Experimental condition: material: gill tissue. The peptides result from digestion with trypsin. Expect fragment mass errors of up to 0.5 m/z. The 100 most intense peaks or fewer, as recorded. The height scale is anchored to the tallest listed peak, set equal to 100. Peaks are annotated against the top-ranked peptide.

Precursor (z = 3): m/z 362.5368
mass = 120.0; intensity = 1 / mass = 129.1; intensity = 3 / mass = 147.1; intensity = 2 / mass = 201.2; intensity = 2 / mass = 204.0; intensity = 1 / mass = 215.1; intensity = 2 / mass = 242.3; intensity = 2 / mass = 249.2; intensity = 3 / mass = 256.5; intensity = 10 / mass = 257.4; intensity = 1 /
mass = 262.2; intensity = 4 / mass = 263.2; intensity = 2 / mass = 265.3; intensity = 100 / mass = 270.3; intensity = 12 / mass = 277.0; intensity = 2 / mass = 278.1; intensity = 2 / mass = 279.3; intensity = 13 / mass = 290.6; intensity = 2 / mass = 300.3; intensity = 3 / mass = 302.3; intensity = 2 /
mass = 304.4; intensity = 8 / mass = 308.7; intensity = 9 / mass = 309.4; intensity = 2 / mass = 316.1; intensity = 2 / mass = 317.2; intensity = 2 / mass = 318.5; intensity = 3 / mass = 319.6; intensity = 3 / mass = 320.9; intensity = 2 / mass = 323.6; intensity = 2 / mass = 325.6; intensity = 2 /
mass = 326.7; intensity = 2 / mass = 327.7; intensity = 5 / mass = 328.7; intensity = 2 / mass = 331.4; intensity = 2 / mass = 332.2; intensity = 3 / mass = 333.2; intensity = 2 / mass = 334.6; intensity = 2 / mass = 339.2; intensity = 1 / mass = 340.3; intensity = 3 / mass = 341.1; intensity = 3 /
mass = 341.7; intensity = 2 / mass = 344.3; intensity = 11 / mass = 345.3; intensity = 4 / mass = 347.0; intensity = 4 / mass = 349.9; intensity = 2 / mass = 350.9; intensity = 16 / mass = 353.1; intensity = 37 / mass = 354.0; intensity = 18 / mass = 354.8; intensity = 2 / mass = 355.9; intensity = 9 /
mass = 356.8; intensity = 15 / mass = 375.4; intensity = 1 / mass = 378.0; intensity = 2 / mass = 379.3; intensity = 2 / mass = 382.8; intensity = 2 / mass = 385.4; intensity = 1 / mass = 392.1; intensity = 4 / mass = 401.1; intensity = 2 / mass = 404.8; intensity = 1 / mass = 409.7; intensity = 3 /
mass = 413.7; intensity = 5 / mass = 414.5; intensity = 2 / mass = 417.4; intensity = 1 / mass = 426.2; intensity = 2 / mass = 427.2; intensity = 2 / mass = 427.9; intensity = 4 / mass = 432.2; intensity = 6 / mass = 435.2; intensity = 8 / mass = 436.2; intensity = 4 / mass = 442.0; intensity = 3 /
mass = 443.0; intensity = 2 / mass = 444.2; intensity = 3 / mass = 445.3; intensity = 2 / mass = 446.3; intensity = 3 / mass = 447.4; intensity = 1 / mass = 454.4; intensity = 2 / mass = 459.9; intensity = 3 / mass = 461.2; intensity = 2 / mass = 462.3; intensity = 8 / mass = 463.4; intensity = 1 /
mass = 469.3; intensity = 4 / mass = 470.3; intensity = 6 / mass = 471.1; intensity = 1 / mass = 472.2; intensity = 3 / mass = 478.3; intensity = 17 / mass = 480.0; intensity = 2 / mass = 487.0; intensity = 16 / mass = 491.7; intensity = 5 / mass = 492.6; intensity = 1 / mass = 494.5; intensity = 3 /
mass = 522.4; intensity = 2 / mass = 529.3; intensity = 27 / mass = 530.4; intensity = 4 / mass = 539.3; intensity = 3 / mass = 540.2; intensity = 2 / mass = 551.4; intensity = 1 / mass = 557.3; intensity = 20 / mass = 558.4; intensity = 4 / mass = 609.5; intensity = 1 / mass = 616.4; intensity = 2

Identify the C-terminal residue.
Arginine (R).

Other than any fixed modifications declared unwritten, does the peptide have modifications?
No, there is none to report.

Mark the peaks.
{"304.4": "y2", "432.2": "y3", "529.3": "y4", "265.3": "y4^2", "308.7": "y5^2", "487.0": "y8^2", "470.3": "b4", "557.3": "b5", "279.3": "b5^2", "270.3": "b5-18^2", "530.4": "y4 iso1", "558.4": "b5 iso1"}

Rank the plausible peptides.
IKDLSPQER
Assignment confidence: 99%

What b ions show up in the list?
b4 and b5.

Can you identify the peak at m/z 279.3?
The signal at m/z 279.3 corresponds to b5^2, namely the first 5 residues (IKDLS), charge 2+.

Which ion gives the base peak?
The peak at m/z 265.3 is assigned to y4^2, which represents the last 4 residues (PQER), charge 2+.